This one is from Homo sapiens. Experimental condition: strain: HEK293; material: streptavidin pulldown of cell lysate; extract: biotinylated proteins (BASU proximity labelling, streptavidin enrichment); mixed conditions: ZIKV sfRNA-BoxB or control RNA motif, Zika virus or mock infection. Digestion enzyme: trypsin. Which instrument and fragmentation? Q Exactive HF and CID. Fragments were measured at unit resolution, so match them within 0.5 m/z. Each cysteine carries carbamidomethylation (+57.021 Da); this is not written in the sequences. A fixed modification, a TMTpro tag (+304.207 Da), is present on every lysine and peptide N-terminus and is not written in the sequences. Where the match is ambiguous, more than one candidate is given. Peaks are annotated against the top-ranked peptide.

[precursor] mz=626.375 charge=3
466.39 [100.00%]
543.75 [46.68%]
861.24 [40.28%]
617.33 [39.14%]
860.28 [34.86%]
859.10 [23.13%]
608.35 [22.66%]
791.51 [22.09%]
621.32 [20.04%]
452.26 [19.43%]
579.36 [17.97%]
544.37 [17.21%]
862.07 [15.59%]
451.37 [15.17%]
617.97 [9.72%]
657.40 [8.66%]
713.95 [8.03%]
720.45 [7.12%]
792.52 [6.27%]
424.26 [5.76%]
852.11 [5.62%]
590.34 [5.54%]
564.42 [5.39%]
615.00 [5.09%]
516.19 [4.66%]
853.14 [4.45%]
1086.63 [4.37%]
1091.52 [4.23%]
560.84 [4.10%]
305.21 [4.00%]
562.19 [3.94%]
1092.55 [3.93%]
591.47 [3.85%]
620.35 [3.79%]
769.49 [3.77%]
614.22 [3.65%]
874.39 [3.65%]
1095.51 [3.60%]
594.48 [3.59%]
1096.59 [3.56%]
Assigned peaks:
ion	m/z
b7^2	543.75
y5	791.51
y3	621.32
b8^2	579.36
y1	451.37
b10^2	657.40
b11^2	713.95
y4	720.45
y5 iso1	792.52
b2	590.34
y2	564.42
b7	1086.63
y8	1091.52
b4-NH3	769.49
ID: REPVGQDAVGLK
Chance of being right: 99%
Alternative assignments: nothing close
Modifications: only the fixed ones
Formula: C70[13C]14H143N19[15N]4O24
Monoisotopic mass: 1876.1027 Da
Share of listed intensity explained: 31%
Cleavages seen: 7 of 11
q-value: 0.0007
Protein match: Neurogenic locus notch homolog protein 2 (NOTCH2, Q04721)
Residues: 1727-1738
Taxon: Homo sapiens